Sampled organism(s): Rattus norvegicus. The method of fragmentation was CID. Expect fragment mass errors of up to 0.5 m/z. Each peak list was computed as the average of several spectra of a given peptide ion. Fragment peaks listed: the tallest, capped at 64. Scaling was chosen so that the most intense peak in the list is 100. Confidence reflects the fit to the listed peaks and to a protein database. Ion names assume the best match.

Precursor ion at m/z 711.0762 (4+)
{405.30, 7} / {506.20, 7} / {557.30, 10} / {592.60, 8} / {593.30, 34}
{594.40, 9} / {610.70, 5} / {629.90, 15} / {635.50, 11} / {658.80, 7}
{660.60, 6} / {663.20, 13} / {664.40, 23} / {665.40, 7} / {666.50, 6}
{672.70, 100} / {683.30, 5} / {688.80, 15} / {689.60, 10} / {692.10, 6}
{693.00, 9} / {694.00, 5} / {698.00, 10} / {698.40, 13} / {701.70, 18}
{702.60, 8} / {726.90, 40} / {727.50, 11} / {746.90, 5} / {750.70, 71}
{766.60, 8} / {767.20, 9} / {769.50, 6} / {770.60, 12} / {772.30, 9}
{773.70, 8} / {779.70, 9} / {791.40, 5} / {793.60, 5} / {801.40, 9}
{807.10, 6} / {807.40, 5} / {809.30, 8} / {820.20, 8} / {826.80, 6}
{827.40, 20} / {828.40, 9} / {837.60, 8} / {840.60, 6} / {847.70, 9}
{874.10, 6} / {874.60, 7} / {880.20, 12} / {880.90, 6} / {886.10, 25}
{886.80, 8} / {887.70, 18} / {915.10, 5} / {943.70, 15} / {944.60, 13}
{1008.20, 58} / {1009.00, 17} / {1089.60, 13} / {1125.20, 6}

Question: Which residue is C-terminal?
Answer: Arginine (R)

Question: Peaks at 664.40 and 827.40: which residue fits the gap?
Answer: Measured gap 163.00 versus residue mass 163.06: a match to tyrosine (Y).

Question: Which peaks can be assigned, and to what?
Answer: [(672.70, "b16 3+"), (750.70, "b18 3+"), (1008.20, "b16 2+"), (726.90, "b17 3+"), (593.30, "y5"), (664.40, "y6"), (827.40, "y7"), (887.70, "b14 2+"), (688.80, "b11-H2O 2+"), (629.90, "b15 3+"), (1089.60, "b17 2+"), (698.00, "b11 2+"), (828.40, "y7 isotope"), (594.40, "y5 isotope"), (766.60, "b12 2+"), (809.30, "y7-H2O"), (405.30, "y3"), (506.20, "y4"), (665.40, "y6 isotope"), (1125.20, "b18 2+"), (915.10, "y15 2+")]

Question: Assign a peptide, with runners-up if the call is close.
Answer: SVNC(+57.02)TWHQHEDHLELQYASTVMR, confident

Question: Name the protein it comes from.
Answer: Trimethyllysine dioxygenase, mitochondrial (Tmlhe, Q91ZW6), residues 48 to 70.

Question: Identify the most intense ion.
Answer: The signal at m/z 672.70 is annotated b16 3+: the first 16 residues (SVNCTWHQHEDHLELQ), charge 3+.